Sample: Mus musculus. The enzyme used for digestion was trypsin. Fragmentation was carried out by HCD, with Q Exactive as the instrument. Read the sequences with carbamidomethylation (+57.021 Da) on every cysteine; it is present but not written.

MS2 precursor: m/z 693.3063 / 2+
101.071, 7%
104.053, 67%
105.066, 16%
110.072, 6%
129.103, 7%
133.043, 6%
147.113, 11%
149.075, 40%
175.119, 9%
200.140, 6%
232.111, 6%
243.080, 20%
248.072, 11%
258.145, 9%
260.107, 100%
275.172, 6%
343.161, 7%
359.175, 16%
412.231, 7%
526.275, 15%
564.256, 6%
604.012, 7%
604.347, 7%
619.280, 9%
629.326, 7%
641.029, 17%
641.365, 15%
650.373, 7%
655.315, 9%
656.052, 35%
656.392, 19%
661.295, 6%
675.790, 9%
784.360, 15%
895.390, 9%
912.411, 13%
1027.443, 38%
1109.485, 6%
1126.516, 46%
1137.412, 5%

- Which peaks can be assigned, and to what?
  147.113	y_1 +K
275.172	y_2 +Q
412.231	y_3 +H
526.275	y_5 +GG
655.315	y_6 +E
784.360	y_7 +E
912.411	y_8 +Q
1027.443	y_9 +D
1126.516	y_10 +V
260.107	b_2 +MQ
359.175	b_3 +V
129.103	y_1-18
258.145	y_2-17
895.390	y_8-17
1109.485	y_10-17
619.280	y_11-17^2+
243.080	b_2-17
232.111	a_2
343.161	int(QVD)
101.071	imm(Q)
104.053	imm(M)
110.072	imm(H)

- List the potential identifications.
  MQVDQEEGGHQK [0.90]

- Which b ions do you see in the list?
  b2 and b3.

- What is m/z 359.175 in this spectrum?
  Ion b_3 is the peak at m/z 359.175: the first 3 residues (MQV), charge 1+.

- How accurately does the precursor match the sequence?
  By calculation the m/z is 693.3093, which means an error of -4.4 ppm.